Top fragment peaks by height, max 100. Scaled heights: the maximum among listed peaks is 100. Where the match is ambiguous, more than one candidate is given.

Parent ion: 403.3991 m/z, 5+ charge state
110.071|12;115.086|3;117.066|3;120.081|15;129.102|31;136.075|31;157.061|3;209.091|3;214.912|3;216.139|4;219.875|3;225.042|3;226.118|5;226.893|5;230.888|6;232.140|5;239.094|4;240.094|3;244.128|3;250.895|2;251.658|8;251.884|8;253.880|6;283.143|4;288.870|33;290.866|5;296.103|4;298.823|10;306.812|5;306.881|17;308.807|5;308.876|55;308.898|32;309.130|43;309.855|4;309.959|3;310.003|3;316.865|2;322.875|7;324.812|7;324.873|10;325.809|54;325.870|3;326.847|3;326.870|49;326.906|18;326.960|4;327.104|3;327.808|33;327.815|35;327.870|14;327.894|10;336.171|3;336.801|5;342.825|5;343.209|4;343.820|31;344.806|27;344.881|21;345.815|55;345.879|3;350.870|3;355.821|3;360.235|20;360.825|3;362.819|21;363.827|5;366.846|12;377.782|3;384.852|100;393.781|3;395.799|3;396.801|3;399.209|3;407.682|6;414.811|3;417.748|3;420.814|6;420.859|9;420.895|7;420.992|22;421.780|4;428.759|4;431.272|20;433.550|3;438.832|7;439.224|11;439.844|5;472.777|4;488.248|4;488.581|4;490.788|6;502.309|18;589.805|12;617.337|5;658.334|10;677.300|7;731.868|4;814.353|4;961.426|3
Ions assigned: 232.14 = y2 +RG; 360.24 = y3 +K; 431.27 = y4 +A; 216.14 = y4++; 502.31 = y5 +A; 251.66 = y5++; 617.34 = y6 +D; 298.82 = y8+++ +NY; 589.81 = y11++ +ARG; 658.33 = y12++ +H; 439.22 = y12+++; 731.87 = y13++ +F; 488.25 = y13+++; 343.21 = y3-NH3; 117.07 = a2; 110.07 = Imm-H; 120.08 = Imm-F; 136.08 = Imm-Y; 488.58 = y13+++ isotope
Best match: GSDKYFHARGNYDAAKRG 99%
Chemical formula: C87H129N29O27
Share of listed intensity explained: 17%
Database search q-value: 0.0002
Order not shown by the fragments: G1-Y5, A8-G10, N11-Y12, R17-G18

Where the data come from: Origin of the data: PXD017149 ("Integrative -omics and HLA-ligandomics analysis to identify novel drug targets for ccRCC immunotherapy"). The sample material stems from Homo sapiens. Recorded for this sample: material: tumor tissue; clinical group: clear cell renal cell carcinoma; extract: HLA class II peptides (Tü39 and L243 immunoprecipitation). Protease treatment was omitted before the peptides were measured. Spectra were recorded on LTQ Orbitrap using HCD fragmentation.